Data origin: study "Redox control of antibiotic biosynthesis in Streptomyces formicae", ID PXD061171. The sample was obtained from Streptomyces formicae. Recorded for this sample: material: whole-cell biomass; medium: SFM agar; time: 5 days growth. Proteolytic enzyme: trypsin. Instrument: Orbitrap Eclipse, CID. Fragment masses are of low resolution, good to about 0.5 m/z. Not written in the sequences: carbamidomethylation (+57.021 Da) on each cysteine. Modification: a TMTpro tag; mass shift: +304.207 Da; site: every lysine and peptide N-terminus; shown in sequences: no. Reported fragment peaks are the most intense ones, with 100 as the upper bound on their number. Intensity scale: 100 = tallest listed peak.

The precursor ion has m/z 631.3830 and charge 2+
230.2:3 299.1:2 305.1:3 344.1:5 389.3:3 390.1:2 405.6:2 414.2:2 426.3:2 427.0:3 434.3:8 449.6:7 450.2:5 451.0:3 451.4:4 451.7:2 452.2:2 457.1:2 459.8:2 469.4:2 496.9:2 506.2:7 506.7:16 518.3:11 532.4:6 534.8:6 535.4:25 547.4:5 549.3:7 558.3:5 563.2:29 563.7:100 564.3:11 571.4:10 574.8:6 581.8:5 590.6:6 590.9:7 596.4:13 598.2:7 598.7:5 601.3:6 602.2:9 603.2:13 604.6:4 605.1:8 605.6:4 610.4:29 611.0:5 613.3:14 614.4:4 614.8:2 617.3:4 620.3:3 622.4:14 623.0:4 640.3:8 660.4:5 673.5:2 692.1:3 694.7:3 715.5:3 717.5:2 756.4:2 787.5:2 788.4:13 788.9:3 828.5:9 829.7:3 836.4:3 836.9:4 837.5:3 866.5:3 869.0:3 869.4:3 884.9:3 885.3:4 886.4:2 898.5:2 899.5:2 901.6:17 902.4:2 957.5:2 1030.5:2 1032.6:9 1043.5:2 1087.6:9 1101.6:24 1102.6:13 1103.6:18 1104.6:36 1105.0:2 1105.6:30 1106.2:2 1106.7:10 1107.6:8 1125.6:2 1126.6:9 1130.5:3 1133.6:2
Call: ELLGAIWR (90%)
Mods: only the fixed ones
Calculated monoisotopic mass: 1260.7515 Da
Mass error: -0.0 ppm
Bond coverage: 7 of 7
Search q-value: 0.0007
Measured neutral mass: 1260.751 Da
Residues the ladder does not order: none
Explained peaks: 901.6 b_6, 622.4 precursor-H2O++, 788.4 b_5, 828.5 y_7, 602.2 y_5, 1087.6 b_7, 434.3 b_1, 344.1 y_2-NH3, 660.4 b_3, 547.4 b_2, 715.5 y_6, 717.5 b_4, 902.4 b_6 iso1